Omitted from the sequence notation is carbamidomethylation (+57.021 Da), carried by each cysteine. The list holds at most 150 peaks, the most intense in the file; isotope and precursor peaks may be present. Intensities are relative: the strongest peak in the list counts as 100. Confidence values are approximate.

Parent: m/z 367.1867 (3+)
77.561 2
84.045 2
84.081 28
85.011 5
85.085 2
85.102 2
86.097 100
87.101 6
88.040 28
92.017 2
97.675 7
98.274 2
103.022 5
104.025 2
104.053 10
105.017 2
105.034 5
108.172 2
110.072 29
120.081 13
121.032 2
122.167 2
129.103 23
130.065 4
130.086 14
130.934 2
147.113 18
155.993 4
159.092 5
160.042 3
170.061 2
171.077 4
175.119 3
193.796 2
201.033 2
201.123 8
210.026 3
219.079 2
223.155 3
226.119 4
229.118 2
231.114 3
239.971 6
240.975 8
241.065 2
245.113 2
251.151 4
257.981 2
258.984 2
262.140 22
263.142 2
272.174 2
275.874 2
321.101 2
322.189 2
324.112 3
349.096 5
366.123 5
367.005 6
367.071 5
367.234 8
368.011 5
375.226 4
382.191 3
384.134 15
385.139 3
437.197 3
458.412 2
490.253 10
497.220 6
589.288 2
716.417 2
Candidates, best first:
  DMHLLDIDK, 0.85
  DMHILDIDK, 0.10
I/L variants: identical fragment masses.
Molecular formula: C47H78N12O16S
Explained intensity: 68%
Bonds covered: 6 of 8
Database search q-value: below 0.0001
Stretches of unproven order: D1-H3
Annotated peaks (top candidate): immonium K-NH3 = 84.08, immonium K-NH3 M+1 = 85.09, immonium L/I = 86.10, immonium L/I M+1 = 87.10, a1 = 88.04, immonium M = 104.05, immonium H = 110.07, y1-H2O = 129.10, y1-NH3 = 130.09, y1 = 147.11, LD-CO internal = 201.12, a2 = 219.08, HL-CO internal = 223.16, LD internal = 229.12, y2-NH3 = 245.11, HL internal = 251.15, y2 = 262.14, y2 M+1 = 263.14, y3 = 375.23, MHL internal = 382.19, b3 = 384.13, b3 M+1 = 385.14, y4 = 490.25, b4 = 497.22, y6 = 716.42

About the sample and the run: The study covers Leishmania tarentolae and Trypanosoma cruzi cruzi. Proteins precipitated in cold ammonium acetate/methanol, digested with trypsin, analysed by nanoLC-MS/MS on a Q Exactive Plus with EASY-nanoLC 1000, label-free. Proteins were subjected to digestion with trypsin. Note that fragmentation was by HCD.